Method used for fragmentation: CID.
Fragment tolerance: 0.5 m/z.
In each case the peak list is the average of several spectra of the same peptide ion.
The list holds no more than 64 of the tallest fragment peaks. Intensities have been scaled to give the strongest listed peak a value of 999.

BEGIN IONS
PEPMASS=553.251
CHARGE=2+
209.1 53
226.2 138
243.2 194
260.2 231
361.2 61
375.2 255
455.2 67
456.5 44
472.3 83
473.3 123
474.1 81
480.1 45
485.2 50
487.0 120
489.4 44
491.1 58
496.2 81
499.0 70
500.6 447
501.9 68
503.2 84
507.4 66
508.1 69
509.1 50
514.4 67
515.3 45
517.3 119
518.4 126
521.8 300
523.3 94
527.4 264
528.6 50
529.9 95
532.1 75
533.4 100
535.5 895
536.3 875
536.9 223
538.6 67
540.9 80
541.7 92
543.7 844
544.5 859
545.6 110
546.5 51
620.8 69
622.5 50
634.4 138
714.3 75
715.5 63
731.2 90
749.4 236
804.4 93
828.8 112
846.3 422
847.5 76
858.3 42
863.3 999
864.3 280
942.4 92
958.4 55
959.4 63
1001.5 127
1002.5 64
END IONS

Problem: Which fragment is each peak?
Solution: 260.2 (y2); 375.2 (y3); 634.4 (y5); 749.4 (y6); 863.3 (y7); 496.2 (y8(2+)); 472.3 (b4); 731.2 (b6); 846.3 (b7); 959.4 (b8); 226.2 (b2-NH3); 455.2 (b4-NH3); 714.3 (b6-NH3); 942.4 (b8-NH3); 243.2 (b2 or y2-NH3); 544.5 (precursor-H2O(2+)); 864.3 (y7 M+1)

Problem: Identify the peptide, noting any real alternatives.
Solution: NQNDC[+57.0215]VDLK (confidence 99%)

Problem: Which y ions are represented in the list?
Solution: y2, y3, y5, y6, y7 and y8.